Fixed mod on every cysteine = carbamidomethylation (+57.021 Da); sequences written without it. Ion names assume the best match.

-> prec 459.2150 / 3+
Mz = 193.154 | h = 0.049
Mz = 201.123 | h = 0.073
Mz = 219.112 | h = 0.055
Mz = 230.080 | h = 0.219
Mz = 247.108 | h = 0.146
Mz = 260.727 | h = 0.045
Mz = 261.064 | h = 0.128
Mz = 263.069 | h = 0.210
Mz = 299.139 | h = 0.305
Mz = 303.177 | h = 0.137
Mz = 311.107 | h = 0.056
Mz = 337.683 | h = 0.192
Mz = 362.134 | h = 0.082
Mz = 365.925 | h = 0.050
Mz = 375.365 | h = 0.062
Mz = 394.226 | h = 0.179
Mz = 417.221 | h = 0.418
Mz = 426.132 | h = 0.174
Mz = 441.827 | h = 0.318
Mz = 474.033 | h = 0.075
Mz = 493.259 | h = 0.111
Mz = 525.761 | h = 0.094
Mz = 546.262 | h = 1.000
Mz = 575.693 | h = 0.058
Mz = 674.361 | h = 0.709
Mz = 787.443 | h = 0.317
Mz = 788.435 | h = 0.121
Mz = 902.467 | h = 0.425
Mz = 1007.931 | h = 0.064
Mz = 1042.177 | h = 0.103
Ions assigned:
internal M(+15.99)D	263.069
a2	299.139
y2	303.177
internal YM(+15.99)	311.107
y5++	337.683
y6++	394.226
y3	417.221
internal YM(+15.99)D	426.132
y4	546.262
y5	674.361
y6	787.443
y7	902.467
Interpretation: YYM(+15.99)DLKENQR
Posterior probability: 99%
PTMs: oxidation on M3
Formula: C59H90N16O20S
Mass error: -0.5 ppm
Species: Homo sapiens
Neutral mass: 1374.623 Da

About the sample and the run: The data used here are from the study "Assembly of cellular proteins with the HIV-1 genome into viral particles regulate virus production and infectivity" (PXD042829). Species of origin: Homo sapiens. Recorded for this sample: strain: Jurkat Flp-In T-REx; material: GFP-trap immunoprecipitate from cell lysate. Enzyme: trypsin. For these measurements the instrument was Q Exactive. These are deconvoluted peaks, so an ion of higher charge, the precursor included, can appear at its 1+ m/z.